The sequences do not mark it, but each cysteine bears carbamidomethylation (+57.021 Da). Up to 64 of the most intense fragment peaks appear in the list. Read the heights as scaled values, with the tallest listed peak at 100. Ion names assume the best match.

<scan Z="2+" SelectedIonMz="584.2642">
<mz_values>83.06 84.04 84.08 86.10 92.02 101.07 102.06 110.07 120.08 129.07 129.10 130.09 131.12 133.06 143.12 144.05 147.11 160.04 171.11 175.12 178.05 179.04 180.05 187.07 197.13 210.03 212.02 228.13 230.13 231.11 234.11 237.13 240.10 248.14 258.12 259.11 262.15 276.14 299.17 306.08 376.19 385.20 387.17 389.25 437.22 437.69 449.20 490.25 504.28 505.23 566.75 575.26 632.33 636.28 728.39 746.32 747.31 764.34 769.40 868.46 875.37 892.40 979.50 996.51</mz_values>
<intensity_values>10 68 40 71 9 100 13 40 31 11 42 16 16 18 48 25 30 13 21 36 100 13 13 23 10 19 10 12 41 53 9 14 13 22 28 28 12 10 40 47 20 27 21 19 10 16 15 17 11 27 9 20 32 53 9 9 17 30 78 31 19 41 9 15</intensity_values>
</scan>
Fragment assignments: y1 = 175.12, y2 = 262.15, y3 = 376.19, y4 = 505.23, y5 = 636.28, y7 = 892.40, b2 = 276.14, y6-H2O = 746.32, y6-NH3 = 747.31, y7-NH3 = 875.37, y7-H2O^2 = 437.69, b2-H2O = 258.12, b2-NH3 = 259.11, b3-NH3 = 387.17, a1 = 101.07, a2 = 248.14, precursor-H2O^2 = 575.26, immonium E-H2O = 84.04, immonium E = 102.06, immonium F = 120.08
Candidate sequences:
- QFQQMENSR | 0.99
PTMs: none
Elemental formula: C47H74N16O17S
Calculated monoisotopic mass: 1166.5139 Da
Explained intensity: 34%
Bonds covered: 6 of 8
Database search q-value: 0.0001
Measured neutral mass: 1166.514 Da
Order taken from the database: Q1-F2

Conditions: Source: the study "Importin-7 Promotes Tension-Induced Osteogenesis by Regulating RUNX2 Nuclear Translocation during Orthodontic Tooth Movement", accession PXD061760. organism=Rattus norvegicus. Experimental condition: material: bone marrow mesenchymal stem cells (lysate); pull-down: IgG control; extract: immunoprecipitate. The digest was prepared with trypsin. The mass spectrometer used for acquisition was Q Exactive. Fragments with a clear isotope pattern were recalculated as singly charged ions.